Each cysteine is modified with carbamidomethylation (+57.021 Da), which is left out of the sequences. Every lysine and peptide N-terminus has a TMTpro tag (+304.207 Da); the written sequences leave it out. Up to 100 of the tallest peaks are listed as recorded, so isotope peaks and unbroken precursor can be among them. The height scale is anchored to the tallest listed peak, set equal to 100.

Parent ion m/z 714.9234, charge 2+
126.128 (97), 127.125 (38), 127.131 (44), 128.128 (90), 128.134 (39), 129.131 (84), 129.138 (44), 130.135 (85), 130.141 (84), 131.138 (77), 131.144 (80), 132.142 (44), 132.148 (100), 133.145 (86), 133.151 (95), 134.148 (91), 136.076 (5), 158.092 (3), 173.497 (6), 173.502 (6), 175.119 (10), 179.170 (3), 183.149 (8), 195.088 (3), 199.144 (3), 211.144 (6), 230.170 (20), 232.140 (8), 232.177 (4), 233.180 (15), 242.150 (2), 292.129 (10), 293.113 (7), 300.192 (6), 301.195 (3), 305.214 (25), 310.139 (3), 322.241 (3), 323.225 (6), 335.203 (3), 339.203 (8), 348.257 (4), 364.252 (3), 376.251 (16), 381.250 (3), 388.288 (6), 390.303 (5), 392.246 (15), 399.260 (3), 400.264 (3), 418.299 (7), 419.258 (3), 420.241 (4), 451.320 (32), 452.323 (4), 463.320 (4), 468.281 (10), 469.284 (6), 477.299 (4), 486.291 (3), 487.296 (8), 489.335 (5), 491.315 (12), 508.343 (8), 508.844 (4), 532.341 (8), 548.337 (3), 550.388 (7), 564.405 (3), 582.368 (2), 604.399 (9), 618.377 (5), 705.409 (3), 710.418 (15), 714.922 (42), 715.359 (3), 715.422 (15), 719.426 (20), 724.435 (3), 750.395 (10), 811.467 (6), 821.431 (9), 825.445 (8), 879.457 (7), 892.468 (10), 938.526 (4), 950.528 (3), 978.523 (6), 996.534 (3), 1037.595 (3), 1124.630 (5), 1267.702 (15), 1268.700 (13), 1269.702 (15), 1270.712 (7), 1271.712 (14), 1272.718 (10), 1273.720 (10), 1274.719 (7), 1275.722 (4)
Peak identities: [(451.320, "y1 +K"), (550.388, "y2 +V"), (710.418, "y3 +C"), (825.445, "y4 +D"), (938.526, "y5 +I"), (1037.595, "y6 +V"), (392.246, "b1 +S"), (491.315, "b2 +V"), (604.399, "b3 +I"), (719.426, "b4 +D"), (879.457, "b5 +C"), (978.523, "b6 +V"), (364.252, "a1"), (463.320, "a2"), (950.528, "a6"), (714.922, "precursor²⁺"), (305.214, "whole tag"), (126.128, "reporter"), (127.125, "reporter"), (127.131, "reporter"), (128.128, "reporter"), (128.134, "reporter"), (129.131, "reporter"), (129.138, "reporter"), (130.135, "reporter"), (130.141, "reporter"), (131.138, "reporter"), (131.144, "reporter"), (132.142, "reporter"), (132.148, "reporter"), (133.145, "reporter"), (133.151, "reporter"), (134.148, "reporter"), (452.323, "y1 isotope"), (715.422, "precursor²⁺ isotope")]
Potential peptides:
1. SVIDCVK (confidence 99%)
Calculated monoisotopic mass: 1427.8303 Da
Precursor error: +1.3 ppm
Explained intensity: 77%
Cleavages seen: 6 of 6
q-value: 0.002
Precursor neutral mass: 1427.832 Da
Stretches of unproven order: none

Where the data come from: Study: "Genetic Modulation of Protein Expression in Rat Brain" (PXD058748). Sample: Rattus norvegicus. Recorded for this sample: material: whole brain. Proteins were digested with trypsin. The peptide ions were fragmented by HCD; the mass spectrometer was Orbitrap Fusion.